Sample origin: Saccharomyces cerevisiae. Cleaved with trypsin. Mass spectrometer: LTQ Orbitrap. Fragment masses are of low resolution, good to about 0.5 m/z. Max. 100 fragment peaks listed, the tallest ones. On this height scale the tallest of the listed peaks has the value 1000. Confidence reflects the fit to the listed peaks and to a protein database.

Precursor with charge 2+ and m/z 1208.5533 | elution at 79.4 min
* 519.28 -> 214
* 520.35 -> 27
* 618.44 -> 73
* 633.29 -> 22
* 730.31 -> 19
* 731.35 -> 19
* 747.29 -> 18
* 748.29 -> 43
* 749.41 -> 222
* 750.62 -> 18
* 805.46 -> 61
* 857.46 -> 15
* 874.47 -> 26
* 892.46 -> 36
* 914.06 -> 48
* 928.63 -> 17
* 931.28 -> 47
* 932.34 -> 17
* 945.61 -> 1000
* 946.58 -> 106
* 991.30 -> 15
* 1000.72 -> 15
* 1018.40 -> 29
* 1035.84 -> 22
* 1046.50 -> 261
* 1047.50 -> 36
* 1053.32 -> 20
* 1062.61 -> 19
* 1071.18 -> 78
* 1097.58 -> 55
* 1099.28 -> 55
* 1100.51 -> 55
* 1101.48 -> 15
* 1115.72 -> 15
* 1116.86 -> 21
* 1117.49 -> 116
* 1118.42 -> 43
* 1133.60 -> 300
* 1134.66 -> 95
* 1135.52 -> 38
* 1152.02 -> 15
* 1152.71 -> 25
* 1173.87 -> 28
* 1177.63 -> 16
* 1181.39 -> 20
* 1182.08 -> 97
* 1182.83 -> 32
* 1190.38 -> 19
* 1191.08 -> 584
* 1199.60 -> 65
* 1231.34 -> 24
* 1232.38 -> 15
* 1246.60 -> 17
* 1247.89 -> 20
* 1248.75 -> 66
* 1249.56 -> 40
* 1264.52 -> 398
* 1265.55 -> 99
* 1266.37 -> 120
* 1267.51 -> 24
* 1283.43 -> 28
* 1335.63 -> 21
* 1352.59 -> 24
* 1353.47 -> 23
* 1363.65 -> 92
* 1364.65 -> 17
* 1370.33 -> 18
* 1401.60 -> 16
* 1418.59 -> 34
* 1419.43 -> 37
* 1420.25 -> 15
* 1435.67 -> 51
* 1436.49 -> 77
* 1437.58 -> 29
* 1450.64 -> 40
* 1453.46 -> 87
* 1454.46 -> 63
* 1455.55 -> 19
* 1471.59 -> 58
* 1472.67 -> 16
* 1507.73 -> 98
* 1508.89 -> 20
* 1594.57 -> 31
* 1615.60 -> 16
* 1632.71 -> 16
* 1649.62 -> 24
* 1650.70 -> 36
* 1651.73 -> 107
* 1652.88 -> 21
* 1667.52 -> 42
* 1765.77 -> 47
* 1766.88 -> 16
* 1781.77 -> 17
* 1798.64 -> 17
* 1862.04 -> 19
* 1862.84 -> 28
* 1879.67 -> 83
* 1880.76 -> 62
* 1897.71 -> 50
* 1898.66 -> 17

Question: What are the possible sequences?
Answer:
#1 QFGGFNNGSGSVMSTPVMVSQER, probability 0.99

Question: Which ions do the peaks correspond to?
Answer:
| m/z | ion |
|---|---|
| 519.28 | y4 or b5-H2O |
| 618.44 | y5 |
| 633.29 | b6-H2O |
| 748.29 | b7-NH3 |
| 749.41 | y6 |
| 805.46 | b8-NH3 |
| 892.46 | b9-NH3 |
| 945.61 | y8 |
| 946.58 | y8 isotope |
| 1046.50 | y9 |
| 1047.50 | y9 isotope |
| 1071.18 | y21++ |
| 1133.60 | y10 |
| 1134.66 | y10 isotope |
| 1199.60 | p-H2O++ |
| 1264.52 | y11 |
| 1283.43 | b13 |
| 1352.59 | b14-H2O |
| 1363.65 | y12 |
| 1364.65 | y12 isotope |
| 1450.64 | y13 |
| 1471.59 | b15 |
| 1472.67 | b15 isotope |
| 1507.73 | y14 |
| 1508.89 | y14 isotope |
| 1650.70 | b17-NH3 |
| 1651.73 | y16 |
| 1652.88 | y16 isotope |
| 1765.77 | y17 |
| 1766.88 | y17 isotope |
| 1862.84 | y18-NH3 |
| 1879.67 | y18 or b19-H2O |